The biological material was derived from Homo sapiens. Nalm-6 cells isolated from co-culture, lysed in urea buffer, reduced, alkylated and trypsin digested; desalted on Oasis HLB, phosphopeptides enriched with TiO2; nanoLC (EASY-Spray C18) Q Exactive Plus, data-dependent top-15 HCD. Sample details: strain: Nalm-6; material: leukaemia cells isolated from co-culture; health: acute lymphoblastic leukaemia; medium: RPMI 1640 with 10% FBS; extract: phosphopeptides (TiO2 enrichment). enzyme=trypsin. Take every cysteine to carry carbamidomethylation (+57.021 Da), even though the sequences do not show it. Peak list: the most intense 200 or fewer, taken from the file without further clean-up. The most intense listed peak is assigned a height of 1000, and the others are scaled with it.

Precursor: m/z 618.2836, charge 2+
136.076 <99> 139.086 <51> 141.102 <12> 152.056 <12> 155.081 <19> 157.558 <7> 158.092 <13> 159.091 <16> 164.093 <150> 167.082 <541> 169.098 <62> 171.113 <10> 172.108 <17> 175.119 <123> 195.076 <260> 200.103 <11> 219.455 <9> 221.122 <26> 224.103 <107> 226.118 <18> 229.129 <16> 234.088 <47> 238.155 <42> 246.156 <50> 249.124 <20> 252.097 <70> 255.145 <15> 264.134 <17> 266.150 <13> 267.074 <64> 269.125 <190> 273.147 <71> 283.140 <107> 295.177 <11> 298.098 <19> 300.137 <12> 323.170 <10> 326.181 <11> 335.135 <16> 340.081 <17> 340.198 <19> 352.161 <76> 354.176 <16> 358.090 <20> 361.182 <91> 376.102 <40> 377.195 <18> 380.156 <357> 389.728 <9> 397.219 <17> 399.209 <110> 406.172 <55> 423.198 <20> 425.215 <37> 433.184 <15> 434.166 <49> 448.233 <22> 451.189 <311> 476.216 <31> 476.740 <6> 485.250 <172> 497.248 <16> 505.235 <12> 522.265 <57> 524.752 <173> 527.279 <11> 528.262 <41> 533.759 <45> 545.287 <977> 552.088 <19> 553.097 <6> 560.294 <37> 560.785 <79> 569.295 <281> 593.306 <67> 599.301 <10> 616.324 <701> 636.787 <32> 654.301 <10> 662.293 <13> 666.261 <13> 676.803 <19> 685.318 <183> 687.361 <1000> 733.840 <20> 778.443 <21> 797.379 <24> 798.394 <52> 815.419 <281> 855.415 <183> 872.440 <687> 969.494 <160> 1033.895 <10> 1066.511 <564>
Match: VS[+79.9663]PGQAAPAMAR (confidence 99%)
Formula: C48H83N16O18PS | Share of listed intensity explained: 55% | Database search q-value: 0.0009 | Protein: Tonsoku-like protein (TONSL, Q96HA7) | Location: 718-729 | Taxon: Homo sapiens | Measured neutral mass: 1234.553 Da
Annotated peaks: y7 = 687.361; y5 = 545.287; y6 = 616.324; y9 = 872.440; y8 = 815.419; precursor-H3PO4²⁺ = 569.295; y9-NH3 = 855.415; y10²⁺ = 485.250; y10 = 969.494; y1 = 175.119; internal-PGQ = 283.140; b7-H3PO4 = 593.306; b2 = 267.074; b2-H3PO4 = 169.098; b6-H3PO4 = 522.265; y8-NH3 = 798.394; y2 = 246.156; y5-NH3 = 528.262; internal-PGQAA = 425.215; y4 = 448.233; internal-PG = 155.081; y3 = 377.195; internal-QA-CO = 172.108; internal-PGQA = 354.176; y2-NH3 = 229.129; y1-NH3 = 158.092; b3-H3PO4 = 266.150; internal-PAM = 300.137; internal-QA = 200.103; y6-NH3 = 599.301; b4-H3PO4 = 323.170; y10-NH3²⁺ = 476.740